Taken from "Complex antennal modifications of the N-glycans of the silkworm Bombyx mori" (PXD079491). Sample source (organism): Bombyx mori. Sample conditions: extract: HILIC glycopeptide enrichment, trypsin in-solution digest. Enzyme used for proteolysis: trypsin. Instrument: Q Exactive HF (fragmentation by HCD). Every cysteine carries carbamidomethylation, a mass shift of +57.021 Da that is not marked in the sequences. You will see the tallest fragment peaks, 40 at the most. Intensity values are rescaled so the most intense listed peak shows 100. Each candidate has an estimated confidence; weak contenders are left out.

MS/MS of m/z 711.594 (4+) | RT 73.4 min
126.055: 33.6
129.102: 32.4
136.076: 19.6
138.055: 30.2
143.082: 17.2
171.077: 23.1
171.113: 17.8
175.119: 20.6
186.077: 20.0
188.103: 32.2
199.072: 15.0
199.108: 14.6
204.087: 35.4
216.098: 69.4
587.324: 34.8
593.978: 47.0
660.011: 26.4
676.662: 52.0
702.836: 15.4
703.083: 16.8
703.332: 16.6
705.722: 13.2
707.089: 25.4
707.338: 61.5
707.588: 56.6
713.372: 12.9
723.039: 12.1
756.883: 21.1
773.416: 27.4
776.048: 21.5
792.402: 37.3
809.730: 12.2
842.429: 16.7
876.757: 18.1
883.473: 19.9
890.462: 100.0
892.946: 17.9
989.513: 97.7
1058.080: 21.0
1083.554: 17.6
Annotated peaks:
ion	m/z
y(1)	175.119
y(10)++	587.324
y(12)++	713.372
y(13)++	756.883
y(14)++	792.402
y(16)++	890.462
y(16)+++	593.978
y(18)++	989.513
y(18)+++	660.011
y(20)++	1083.554
y(21)+++	776.048
y(22)+++	809.730
y(24)+++	876.757
b(2)	216.098
b(2)-NH3	199.072
a(2)	188.103
precursor-H2O++++	707.089
precursor-NH3++++	707.338
internal VA	171.113
internal TP	199.108
immonium Y	136.076
precursor-NH3++++ iso1	707.588
Call: NTSNTCSTPTPVASHDTPYRPPSSLR (prob. 90%)
Calculated monoisotopic mass: 2842.3304 Da | Share of listed intensity explained: 65% | Cleavages seen: 11 of 25 | Measured neutral mass: 2842.347 Da